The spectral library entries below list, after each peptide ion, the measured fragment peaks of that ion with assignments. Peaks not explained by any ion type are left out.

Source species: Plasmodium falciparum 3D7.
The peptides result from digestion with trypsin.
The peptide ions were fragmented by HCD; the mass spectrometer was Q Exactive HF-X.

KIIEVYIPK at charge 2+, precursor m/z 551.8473
84.045: 127 imm. E-H2O
84.082: 507 imm. K-NH3
86.097: 542 imm. L/I
102.056: 216 imm. E
129.103: 1000 y1-H2O
226.156: 86 y2-H2O
244.166: 403 y2
731.407: 23 y6-NH3
746.450: 37 b6
748.429: 33 y6
859.524: 29 b7
861.514: 94 y7
974.585: 32 y8
How sure: secure

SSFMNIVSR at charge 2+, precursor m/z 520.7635
72.082: 582 imm. V
86.097: 646 imm. L/I
120.081: 1000 imm. F
262.152: 122 y2
304.130: 231 b3-H2O
361.220: 263 y3
474.304: 122 y4
588.349: 444 y5
719.390: 346 y6
866.465: 111 y7
How sure: secure

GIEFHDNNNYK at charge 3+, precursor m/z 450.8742
110.072: 216 imm. H
120.081: 277 imm. F
129.103: 218 y1-H2O
136.076: 228 imm. Y
143.118: 1000 a2
310.178: 56 y2
452.700: 161 y7^2
526.238: 36 y8^2
581.752: 59 y9-H2O^2
652.309: 40 y5
767.328: 90 y6
904.395: 40 y7
How sure: secure